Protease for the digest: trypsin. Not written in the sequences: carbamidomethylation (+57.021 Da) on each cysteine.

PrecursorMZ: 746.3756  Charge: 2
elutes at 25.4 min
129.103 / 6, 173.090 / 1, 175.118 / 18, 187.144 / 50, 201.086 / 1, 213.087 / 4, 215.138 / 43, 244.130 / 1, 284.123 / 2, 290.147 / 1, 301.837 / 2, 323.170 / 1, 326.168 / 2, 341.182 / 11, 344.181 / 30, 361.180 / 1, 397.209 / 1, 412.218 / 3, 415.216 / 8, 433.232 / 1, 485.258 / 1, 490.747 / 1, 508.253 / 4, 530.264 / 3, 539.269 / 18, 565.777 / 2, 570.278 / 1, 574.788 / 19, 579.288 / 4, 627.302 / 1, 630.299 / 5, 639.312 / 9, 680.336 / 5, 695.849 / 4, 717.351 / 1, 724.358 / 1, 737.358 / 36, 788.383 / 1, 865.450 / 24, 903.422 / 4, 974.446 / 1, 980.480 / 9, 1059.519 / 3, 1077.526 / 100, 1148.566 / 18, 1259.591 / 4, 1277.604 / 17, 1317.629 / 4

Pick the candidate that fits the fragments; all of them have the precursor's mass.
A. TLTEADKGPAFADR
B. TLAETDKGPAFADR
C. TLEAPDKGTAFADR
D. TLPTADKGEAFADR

C

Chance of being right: 0.99
What each peak is: 175.118 -> y1; 290.147 -> y2; 361.180 -> y3; 508.253 -> y4; 579.288 -> y5; 680.336 -> y6; 737.358 -> y7; 865.450 -> y8; 433.232 -> y8++; 980.480 -> y9; 490.747 -> y9++; 1077.526 -> y10; 539.269 -> y10++; 1148.566 -> y11; 574.788 -> y11++; 1277.604 -> y12; 639.312 -> y12++; 695.849 -> y13++; 215.138 -> b2; 344.181 -> b3; 415.216 -> b4; 627.302 -> b6; 1317.629 -> b13; 1059.519 -> y10-H2O; 530.264 -> y10-H2O++; 565.777 -> y11-H2O++; 1259.591 -> y12-H2O; 630.299 -> y12-H2O++; 326.168 -> b3-H2O; 397.209 -> b4-H2O; 187.144 -> a2; 173.090 -> internal-TA; 201.086 -> internal-EA; 213.087 -> internal-PD; 244.130 -> internal-DK; 284.123 -> internal-APD; 341.182 -> internal-PDK; 412.218 -> internal-APDK